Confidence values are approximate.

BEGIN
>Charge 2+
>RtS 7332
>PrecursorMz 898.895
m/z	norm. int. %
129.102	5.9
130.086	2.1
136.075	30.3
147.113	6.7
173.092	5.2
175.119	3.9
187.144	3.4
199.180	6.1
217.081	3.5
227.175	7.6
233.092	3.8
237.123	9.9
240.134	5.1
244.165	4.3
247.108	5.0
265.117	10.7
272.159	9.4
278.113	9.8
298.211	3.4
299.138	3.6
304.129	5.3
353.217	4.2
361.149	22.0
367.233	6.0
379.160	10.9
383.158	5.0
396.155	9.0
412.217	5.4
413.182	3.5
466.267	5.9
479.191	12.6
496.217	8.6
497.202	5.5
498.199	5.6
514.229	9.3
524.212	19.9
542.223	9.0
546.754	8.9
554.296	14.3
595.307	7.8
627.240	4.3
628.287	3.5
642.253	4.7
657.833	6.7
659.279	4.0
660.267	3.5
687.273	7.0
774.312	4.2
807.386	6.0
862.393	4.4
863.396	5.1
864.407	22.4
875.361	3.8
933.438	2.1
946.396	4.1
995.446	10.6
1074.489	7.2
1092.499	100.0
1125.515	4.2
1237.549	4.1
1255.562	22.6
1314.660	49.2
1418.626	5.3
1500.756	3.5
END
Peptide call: GGYTYYPMGPDEFTAK, confident
PTMs: none; Elemental formula: C83H113N17O26S; Order taken from the database: G1-Y3, P10-D11, F13-A15
Assigned peaks: 129.102: y1-H2O; 130.086: y1-NH3; 136.075: immonium Y; 147.113: y1; 173.092: TA internal; 237.123: YT-CO internal; 247.108: YT-H2O internal; 265.117: YT internal; 278.113: b3; 361.149: b4-H2O; 379.160: b4; 466.267: y4; 498.199: PMGPD internal; 514.229: a5; 524.212: b5-H2O; 542.223: b5; 546.754: y10++; 595.307: y5; 627.240: PMGPDE internal; 628.287: y11++; 687.273: b6-H2O; 807.386: y7; 864.407: y8; 995.446: y9; 1074.489: y10-H2O; 1092.499: y10; 1237.549: y11-H2O; 1255.562: y11; 1418.626: y12

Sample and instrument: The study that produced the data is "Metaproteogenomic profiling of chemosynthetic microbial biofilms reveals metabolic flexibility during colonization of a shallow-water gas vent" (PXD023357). Digestion: trypsin.